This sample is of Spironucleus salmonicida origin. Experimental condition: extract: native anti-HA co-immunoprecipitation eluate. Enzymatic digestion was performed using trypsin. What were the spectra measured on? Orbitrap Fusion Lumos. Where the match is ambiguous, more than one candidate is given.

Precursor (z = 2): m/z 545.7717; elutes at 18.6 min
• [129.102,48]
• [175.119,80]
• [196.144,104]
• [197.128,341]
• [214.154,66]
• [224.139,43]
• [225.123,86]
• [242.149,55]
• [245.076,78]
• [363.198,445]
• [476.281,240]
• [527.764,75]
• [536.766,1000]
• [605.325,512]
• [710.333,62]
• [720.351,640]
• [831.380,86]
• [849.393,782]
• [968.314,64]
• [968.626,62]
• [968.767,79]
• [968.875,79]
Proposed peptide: QLEDEISTR
ID confidence: 99%
Mods: none
Theoretical neutral mass: 1089.5302 Da
Matched intensity: 83%
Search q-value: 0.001
Protein: SF-assemblin (SS50377_18425, V6LEI9)
Species: Spironucleus salmonicida
Residues whose order the peaks leave open: Q1-L2, S7-T8
Labelled peaks: {"175.119": "y1", "214.154": "a2", "224.139": "b2-H2O", "225.123": "b2-NH3", "242.149": "b2", "245.076": "int ED", "363.198": "y3", "476.281": "y4", "536.766": "precursor-H2O²⁺", "605.325": "y5", "710.333": "b6-H2O", "720.351": "y6", "831.380": "y7-H2O", "849.393": "y7"}